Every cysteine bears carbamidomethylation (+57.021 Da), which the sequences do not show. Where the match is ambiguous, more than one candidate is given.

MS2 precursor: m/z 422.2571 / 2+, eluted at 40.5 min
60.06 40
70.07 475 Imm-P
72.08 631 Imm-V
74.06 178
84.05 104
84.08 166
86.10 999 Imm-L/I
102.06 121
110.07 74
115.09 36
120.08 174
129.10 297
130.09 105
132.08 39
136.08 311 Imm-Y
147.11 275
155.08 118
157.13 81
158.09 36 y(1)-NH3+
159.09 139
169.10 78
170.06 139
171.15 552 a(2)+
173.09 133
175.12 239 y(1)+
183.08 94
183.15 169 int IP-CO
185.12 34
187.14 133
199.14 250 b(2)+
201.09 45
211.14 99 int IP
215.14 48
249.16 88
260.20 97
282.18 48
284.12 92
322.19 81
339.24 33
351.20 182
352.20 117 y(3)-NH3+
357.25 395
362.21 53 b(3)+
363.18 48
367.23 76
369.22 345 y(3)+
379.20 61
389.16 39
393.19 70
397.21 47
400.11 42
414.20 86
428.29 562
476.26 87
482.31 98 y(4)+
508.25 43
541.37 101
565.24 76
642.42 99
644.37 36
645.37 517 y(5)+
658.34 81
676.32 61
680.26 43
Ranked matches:
1. VVYIPPR (0.55)
2. VVYLPPR (0.30)
I/L variants: identical fragment masses.
Likely interfering peptide: EATLAPLK, 2+, precursor 421.75. Ions: y(1)+ 147.11, b(2)+ 201.09, y(2)+ 260.20, y(3)+ 357.25, y(4)+ 428.29, y(5)+ 541.37, y(6)+ 642.42

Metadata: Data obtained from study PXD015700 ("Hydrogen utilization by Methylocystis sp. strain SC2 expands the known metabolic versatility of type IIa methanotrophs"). organism=Methylocystis hydrogenophila. Sample conditions: strain: SC2; material: cells. Digestion: trypsin. Instrument of acquisition: Q Exactive.